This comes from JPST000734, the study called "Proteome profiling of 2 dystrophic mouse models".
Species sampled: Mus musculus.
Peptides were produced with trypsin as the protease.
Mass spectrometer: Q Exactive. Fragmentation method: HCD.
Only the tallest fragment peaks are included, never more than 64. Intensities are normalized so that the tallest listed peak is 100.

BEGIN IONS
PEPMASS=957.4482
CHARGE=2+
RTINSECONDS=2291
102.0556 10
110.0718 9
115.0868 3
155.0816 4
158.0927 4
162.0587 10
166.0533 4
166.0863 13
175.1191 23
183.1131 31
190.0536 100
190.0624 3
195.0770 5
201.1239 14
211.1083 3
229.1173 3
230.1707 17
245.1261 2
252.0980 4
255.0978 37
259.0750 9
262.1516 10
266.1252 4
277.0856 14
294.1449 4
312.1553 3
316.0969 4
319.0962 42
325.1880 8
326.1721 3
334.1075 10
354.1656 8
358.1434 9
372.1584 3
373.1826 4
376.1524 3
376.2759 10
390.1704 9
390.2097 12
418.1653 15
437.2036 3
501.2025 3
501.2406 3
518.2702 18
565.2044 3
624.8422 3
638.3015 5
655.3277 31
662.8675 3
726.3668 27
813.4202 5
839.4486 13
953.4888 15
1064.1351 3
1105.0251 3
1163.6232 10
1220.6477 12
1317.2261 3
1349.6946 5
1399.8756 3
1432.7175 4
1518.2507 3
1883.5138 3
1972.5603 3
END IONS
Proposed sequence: [Acetyl]-M[Oxidation]EVM[Oxidation]EGPLNLAHQQSR, confident
Calculated monoisotopic mass: 1912.8771 Da; Mass error: +2.5 ppm; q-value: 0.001; Source protein: Nuclear receptor-binding factor 2 (Nrbf2, Q8VCQ3); Location: 1-16; Neutral mass: 1912.882 Da; Order not fixed by the main ion series: P7-L8
Fragment matches: immonium E = 102.06 | immonium H = 110.07 | internal GP = 155.08 | y1-NH3 = 158.09 | a1 = 162.06 | y1 = 175.12 | b1 = 190.05 | internal EV-CO = 201.12 | internal EV-H2O = 211.11 | internal EV = 229.12 | y2-NH3 = 245.13 | b2-CH4SO = 255.10 | internal M[Oxidation]E-H2O = 259.08 | y2 = 262.15 | internal HQ = 266.13 | internal M[Oxidation]E = 277.09 | internal M[Oxidation]EG-H2O = 316.10 | b2 = 319.10 | internal PLN = 325.19 | internal M[Oxidation]EG = 334.11 | b3-CH4SO = 354.17 | internal EVM[Oxidation]-H2O = 358.14 | y3-NH3 = 373.18 | internal EVM[Oxidation] = 376.15 | a3 = 390.17 | y3 = 390.21 | b3 = 418.17 | b4-CH4SO = 501.20 | y4-NH3 = 501.24 | y4 = 518.27 | b4 = 565.20 | y5-NH3 = 638.30 | y5 = 655.33 | y6 = 726.37 | y7 = 839.45 | y8 = 953.49 | y10 = 1163.62 | y11 = 1220.65 | y12 = 1349.69